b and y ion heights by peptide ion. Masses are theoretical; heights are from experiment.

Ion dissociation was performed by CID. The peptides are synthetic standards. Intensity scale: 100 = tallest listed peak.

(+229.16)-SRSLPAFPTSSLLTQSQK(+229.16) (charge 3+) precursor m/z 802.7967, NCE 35
317.202 1 b(1)
337.213 2 b(4)²⁺
360.216 2 y(4)²⁺
376.276 31 y(1)
410.740 1 y(5)²⁺
467.282 2 y(6)²⁺
473.303 3 b(2)
504.334 37 y(2)
523.824 2 y(7)²⁺
560.335 3 b(3)
591.366 100 y(3)
593.843 15 b(9)²⁺
661.380 1 y(10)²⁺
673.419 15 b(4)
680.875 42 b(11)²⁺
709.906 17 y(11)²⁺
719.425 58 y(4)
737.417 75 b(12)²⁺
783.440 7 y(12)²⁺
793.959 31 b(13)²⁺
820.473 96 y(5)
841.509 8 b(6)
844.483 77 b(14)²⁺
867.485 4 y(14)²⁺
908.512 34 b(15)²⁺
924.027 2 y(15)²⁺
933.557 55 y(6)
952.028 53 b(16)²⁺
967.543 1 y(16)²⁺
988.578 40 b(7)
1016.057 36 b(17)²⁺
1045.594 2 y(17)²⁺
1046.641 12 y(7)
1133.673 8 y(8)
1186.678 4 b(9)
1220.705 5 y(9)
1273.710 2 b(10)
1321.752 3 y(10)
1360.742 5 b(11)
1418.805 7 y(11)
1473.826 8 b(12)
1586.910 7 b(13)
1687.958 2 b(14)

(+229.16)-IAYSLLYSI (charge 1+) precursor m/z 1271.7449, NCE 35
414.291 4 b(2)
577.355 12 b(3)
664.387 21 b(4)
695.397 10 y(6)
777.471 39 b(5)
858.461 1 y(7)
890.555 74 b(6)
929.498 21 y(8)
1053.618 72 b(7)
1140.650 100 b(8)

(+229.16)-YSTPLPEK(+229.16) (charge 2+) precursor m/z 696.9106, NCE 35
376.276 37 y(1)
393.234 26 b(1)
480.266 27 b(2)
505.318 4 y(2)
581.313 61 b(3)
602.371 100 y(3)
678.366 25 b(4)
715.455 6 y(4)
791.450 48 b(5)
812.508 100 y(5)
888.503 1 b(6)
913.556 19 y(6)
1000.588 34 y(7)
1017.545 21 b(7)

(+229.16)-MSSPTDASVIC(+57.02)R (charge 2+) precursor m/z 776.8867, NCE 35
335.150 3 y(2)
361.211 12 b(1)
410.703 1 y(7)²⁺
448.234 18 y(3)
461.227 3 y(8)²⁺
535.275 23 b(3)
547.302 3 y(4)
596.785 2 y(11)²⁺
632.328 12 b(4)
634.334 6 y(5)
705.371 100 y(6)
733.375 13 b(5)
820.398 5 y(7)
848.402 87 b(6)
919.439 9 b(7)
921.446 2 y(8)
1006.471 10 b(8)
1018.499 30 y(9)
1105.531 30 y(10)
1192.563 27 y(11)
1218.624 6 b(10)
1378.654 10 b(11)

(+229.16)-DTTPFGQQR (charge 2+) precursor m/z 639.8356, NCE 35
303.178 7 y(2)
345.197 85 b(1)
431.236 7 y(3)
446.245 33 b(2)
488.258 11 y(4)
547.292 100 b(3)
732.379 96 y(6)
791.414 63 b(5)
833.426 33 y(7)
848.435 26 b(6)
934.474 96 y(8)
976.494 48 b(7)
1104.552 30 b(8)